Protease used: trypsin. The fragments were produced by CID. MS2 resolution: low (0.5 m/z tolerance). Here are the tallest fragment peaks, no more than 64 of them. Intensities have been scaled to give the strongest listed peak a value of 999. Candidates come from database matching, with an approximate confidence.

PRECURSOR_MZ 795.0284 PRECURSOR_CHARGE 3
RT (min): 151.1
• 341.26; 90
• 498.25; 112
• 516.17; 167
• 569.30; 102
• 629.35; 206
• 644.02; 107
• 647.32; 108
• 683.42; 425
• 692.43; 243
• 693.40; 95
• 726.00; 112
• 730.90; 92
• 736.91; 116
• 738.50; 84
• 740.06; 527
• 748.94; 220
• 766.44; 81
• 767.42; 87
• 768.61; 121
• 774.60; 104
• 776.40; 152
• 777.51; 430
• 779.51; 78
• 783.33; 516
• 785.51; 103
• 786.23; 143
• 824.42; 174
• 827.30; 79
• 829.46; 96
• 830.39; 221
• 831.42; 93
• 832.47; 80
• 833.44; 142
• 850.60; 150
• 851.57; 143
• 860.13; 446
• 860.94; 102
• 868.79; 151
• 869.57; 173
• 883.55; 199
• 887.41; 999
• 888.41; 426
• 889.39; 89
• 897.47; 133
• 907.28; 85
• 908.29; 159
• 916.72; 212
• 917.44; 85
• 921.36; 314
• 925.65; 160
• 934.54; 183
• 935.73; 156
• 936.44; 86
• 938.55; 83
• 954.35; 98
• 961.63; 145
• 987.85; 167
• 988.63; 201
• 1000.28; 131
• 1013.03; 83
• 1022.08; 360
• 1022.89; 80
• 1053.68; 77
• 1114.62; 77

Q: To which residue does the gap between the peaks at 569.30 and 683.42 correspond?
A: It works out to 114.12, which fits asparagine (N) (residue mass 114.04).

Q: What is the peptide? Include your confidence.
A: EMSWIADTYANTLGFNDINAH (almost certain)

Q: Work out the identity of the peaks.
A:
341.26 y3+
516.17 b4-H2O+
569.30 y5+
629.35 b5-H2O+
644.02 y12++
647.32 b5+
683.42 y6+
692.43 b12++
740.06 b13-H2O++
748.94 b13++
777.51 b14++
830.39 y7+
831.42 y7+ isotope
833.44 b7+ or y15++
860.13 y16-H2O++
887.41 y8+
888.41 y8+ isotope
908.29 b16++
925.65 y17++
934.54 b8+
1022.08 b18++
1114.62 b20++

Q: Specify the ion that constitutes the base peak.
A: That peak, m/z 887.41, is y8+: the last 8 residues (GFNDINAH), charge 1+.